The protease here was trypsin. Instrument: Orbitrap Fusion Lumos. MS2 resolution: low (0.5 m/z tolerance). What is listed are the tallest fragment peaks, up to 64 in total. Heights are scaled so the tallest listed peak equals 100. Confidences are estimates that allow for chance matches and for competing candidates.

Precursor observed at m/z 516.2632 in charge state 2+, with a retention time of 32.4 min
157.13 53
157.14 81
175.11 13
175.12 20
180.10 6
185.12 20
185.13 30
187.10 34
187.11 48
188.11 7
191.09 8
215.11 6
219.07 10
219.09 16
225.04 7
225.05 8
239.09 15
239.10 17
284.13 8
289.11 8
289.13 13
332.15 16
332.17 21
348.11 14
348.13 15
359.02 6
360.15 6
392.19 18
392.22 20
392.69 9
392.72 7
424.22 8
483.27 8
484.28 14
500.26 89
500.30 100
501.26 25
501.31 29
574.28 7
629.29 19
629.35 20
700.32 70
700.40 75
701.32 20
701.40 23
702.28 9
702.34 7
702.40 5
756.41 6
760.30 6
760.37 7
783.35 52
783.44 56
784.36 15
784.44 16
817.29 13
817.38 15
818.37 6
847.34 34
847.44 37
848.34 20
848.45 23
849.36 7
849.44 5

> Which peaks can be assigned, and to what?
175.12: y1, 500.30: y4, 629.35: y5, 700.40: y6, 847.44: y7, 424.22: y7 2+, 185.13: b2, 332.17: b3, 483.27: y4-NH3, 157.13: a2 or y1-H2O, 501.26: y4 isotope, 701.32: y6 isotope, 848.34: y7 isotope

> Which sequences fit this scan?
1) AIM(+15.99)AEPVER - very high, 99%

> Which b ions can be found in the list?
b2 and b3.